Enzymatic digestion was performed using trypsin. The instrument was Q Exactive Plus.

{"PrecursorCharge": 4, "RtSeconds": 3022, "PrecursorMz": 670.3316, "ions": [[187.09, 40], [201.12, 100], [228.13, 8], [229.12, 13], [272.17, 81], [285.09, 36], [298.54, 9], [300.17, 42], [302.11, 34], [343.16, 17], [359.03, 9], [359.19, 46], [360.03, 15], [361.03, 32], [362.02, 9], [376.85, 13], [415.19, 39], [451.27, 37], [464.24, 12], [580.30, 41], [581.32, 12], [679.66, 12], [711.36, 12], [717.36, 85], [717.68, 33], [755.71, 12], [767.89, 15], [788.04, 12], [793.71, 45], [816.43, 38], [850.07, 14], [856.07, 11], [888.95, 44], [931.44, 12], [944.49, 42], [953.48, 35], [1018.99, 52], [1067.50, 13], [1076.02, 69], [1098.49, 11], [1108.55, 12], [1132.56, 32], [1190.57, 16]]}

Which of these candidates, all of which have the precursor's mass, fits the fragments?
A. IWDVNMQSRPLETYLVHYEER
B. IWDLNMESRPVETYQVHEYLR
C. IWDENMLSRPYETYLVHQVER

The peptide is IWDLNMESRPVETYQVHEYLR (B).

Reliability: confident, 99%
Matched peaks:
201.12: int DL-CO
717.36: y5
272.17: a2
1076.02: y17^2
1018.99: y16^2
359.19: y5^2
793.71: y19^3
888.95: y14^2
944.49: y7
300.17: b2
580.30: y4
415.19: b3
816.43: y6
451.27: y3
953.48: y15^2
302.11: int WD
717.68: y17^3
1132.56: y18^2
343.16: int DLN
229.12: int DL
1067.50: y17-NH3^2
679.66: y16^3
464.24: y7-NH3^2
228.13: int LN